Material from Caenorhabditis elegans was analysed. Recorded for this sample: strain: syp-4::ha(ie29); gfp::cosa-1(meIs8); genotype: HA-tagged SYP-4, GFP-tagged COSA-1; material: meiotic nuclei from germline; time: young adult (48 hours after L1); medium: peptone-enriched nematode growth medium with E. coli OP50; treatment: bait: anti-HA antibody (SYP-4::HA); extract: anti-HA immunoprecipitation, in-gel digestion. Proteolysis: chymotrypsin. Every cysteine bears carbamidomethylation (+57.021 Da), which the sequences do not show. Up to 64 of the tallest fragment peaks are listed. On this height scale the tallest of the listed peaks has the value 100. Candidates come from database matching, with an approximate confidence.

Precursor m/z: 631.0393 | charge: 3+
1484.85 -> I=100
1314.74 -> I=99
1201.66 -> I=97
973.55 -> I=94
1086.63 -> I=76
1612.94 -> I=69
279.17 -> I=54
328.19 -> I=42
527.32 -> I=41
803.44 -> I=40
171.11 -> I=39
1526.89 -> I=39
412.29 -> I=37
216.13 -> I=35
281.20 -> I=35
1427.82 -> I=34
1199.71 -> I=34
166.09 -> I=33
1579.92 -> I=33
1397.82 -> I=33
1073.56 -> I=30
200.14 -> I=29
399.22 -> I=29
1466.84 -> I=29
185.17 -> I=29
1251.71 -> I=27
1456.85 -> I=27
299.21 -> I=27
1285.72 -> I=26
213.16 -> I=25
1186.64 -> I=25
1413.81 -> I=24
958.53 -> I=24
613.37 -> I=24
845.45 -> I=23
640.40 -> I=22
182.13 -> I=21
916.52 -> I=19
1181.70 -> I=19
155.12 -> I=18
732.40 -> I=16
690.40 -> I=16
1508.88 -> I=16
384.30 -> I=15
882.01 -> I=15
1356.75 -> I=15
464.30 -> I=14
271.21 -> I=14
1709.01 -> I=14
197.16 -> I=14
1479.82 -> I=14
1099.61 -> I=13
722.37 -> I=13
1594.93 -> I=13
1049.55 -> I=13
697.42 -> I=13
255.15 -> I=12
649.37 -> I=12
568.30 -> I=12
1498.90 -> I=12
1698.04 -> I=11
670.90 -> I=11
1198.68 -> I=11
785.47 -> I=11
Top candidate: KAVLDIGLARTTTGSKIF
How sure: 0.99
Other possibilities: none close
PTMs: none
Calculated monoisotopic mass: 1890.0938 Da
Explained intensity: 41%
Backbone bonds with an ion: 12 of 17
Protein match: Large ribosomal subunit protein uL18 (rpl-5, P49405)
Position in protein: 142-159
Protein's organism: Caenorhabditis elegans
Neutral mass: 1890.096 Da
Residues the ladder does not order: L8-T13
Interpreted peaks:
ion	m/z
b15	1484.85
b16	1612.94
y2	279.17
internal VLD	328.19
b5	527.32
b4	412.29
b3-H2O	281.20
y1	166.09
b14	1397.82
b2	200.14
internal AVLD	399.22
b15-H2O	1466.84
y12	1251.71
a15	1456.85
b3	299.21
b6	640.40
b2-H2O	182.13
b14-H2O++	690.40
a4	384.30
y17++	882.01
a3	271.21
b17-NH3	1709.01
y14	1479.82
b16-H2O	1594.93
b7	697.42
b13++	670.90